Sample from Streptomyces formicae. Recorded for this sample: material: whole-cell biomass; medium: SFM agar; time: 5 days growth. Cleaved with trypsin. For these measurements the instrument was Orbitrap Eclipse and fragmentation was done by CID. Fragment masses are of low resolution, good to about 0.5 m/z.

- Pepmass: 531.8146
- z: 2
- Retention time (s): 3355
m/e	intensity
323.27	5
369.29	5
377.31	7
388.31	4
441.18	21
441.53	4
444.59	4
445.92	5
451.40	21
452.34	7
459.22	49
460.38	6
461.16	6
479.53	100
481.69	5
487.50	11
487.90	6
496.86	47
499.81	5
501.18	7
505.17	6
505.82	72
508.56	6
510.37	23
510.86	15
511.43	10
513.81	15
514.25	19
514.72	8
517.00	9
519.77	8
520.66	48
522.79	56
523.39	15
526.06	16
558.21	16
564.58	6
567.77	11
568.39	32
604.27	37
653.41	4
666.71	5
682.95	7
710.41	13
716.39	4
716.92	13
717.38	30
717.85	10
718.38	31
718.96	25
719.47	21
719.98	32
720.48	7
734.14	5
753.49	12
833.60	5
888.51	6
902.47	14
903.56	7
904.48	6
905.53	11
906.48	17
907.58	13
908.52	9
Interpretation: (+304.21)-ALDNLGR [0.80]; (+304.21)-AVEAGVGR [0.05]; something else [0.15]
The evidence is split between these peptides.
Neutral mass: 1061.615 Da
Ion assignments under the best match: 459.22 y4 | 604.27 b3 | 718.38 b4 | 888.51 b6 | 461.16 a2 | 522.79 precursor-H2O(2+) | 460.38 y4+i